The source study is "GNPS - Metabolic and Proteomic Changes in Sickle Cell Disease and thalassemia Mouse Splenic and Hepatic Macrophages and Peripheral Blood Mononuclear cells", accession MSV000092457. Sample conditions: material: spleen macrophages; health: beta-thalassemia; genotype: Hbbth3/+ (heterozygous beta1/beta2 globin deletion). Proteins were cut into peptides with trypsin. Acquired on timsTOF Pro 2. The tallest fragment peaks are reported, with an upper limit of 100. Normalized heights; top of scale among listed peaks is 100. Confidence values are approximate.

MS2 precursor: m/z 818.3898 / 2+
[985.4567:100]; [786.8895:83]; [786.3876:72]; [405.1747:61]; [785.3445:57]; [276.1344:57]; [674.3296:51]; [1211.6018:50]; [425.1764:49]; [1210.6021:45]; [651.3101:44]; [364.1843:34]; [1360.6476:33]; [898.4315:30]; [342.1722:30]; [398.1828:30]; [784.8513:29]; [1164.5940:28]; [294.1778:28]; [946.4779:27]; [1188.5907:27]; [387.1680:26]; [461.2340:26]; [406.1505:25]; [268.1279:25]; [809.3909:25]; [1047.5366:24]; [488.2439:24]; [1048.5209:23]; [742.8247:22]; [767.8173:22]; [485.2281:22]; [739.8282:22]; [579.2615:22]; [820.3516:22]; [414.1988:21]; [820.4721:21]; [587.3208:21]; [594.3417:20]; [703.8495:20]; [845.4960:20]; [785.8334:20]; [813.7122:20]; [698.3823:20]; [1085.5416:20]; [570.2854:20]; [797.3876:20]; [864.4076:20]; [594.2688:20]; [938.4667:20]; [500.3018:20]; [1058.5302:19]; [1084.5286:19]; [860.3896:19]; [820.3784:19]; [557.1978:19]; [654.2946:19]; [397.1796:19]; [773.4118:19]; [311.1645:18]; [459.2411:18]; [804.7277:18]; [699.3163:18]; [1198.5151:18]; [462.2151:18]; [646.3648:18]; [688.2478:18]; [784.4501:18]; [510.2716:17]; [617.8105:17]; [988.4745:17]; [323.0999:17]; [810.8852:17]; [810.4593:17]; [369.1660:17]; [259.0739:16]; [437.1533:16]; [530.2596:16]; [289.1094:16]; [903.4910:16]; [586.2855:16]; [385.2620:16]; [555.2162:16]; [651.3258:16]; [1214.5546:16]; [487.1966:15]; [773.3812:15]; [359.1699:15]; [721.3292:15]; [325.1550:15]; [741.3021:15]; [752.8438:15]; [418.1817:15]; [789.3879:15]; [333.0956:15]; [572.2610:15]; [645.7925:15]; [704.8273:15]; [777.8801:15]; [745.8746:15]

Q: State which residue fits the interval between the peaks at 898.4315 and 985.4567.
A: Gap: 87.0252 | Match: serine (S) | Residue mass: 87.0320

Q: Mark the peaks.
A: 294.1778 -> y2 +FK; 797.3876 -> y6; 898.4315 -> y7 +T; 985.4567 -> y8 +S; 1084.5286 -> y9 +V; 1360.6476 -> y11 +EF; 276.1344 -> b2 +M[Oxidation]K; 405.1747 -> b3 +E; 651.3101 -> b5 +FV; 938.4667 -> b8 +STV; 1214.5546 -> b10 +M[Oxidation]E; 387.1680 -> b3-H2O; 488.2439 -> b4-CH4SO; 721.3292 -> b6-NH3; 786.3876 -> precursor-CH4SO 2+; 809.3909 -> precursor-H2O 2+; 786.8895 -> precursor-CH4SO 2+ isotope

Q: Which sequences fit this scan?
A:
1. M[Oxidation]KEFVSTVM[Oxidation]EQFK - 0.99

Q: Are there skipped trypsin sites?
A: 1; cleavage was missed after K2.